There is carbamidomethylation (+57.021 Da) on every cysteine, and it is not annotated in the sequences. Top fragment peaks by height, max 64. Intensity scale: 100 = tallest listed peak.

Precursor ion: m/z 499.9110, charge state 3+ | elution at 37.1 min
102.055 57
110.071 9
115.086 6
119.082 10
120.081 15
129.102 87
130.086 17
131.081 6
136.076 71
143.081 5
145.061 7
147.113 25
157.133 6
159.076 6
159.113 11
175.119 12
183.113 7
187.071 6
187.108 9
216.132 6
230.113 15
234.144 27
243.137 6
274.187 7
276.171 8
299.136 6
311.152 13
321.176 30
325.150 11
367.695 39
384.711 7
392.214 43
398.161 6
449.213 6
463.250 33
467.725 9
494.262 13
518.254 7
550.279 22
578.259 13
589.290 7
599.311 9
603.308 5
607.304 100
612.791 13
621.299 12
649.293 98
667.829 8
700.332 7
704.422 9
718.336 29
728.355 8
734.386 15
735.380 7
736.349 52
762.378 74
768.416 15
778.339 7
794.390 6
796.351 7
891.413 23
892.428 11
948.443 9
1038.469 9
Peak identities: 147.113 [y1 +K]; 234.144 [y2 +S]; 321.176 [y3 +S]; 392.214 [y4 +A]; 463.250 [y5 +A]; 550.279 [y6 +S]; 607.304 [y7 +G]; 736.349 [y8 +E]; 603.308 [y12++]; 667.829 [y13++ +E]; 449.213 [b3 +YER]; 578.259 [b4 +E]; 649.293 [b5 +A]; 325.150 [b5++]; 762.378 [b6 +L]; 891.413 [b7 +E]; 948.443 [b8 +G]; 129.102 [y1-H2O]; 130.086 [y1-NH3]; 216.132 [y2-H2O]; 718.336 [y8-H2O]; 621.299 [a5]; 734.386 [a6]; 115.086 [int AA-CO]; 131.081 [int SA-CO]; 143.081 [int AA]; 145.061 [int GS]; 159.076 [int SA]; 187.071 [int EG]; 230.113 [int SAA]; 102.055 [imm E]; 136.076 [imm Y]
Sequences that fit:
#1 YEREALEGSAASSK 0.99
Modifications: none; Calculated monoisotopic mass: 1496.7107 Da; Intensity explained: 75%; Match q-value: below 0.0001; Observed mass: 1496.711 Da

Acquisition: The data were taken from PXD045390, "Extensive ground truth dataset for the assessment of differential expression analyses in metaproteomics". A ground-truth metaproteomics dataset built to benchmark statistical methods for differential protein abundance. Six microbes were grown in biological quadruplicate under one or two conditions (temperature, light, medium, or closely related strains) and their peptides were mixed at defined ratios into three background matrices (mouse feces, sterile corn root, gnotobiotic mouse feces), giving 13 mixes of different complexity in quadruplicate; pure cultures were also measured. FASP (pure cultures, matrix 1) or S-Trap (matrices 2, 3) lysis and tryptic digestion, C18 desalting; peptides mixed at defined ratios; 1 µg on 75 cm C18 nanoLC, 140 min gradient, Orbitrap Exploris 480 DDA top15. The protease used was trypsin. Instrument: Orbitrap Exploris 480 (fragmentation by HCD).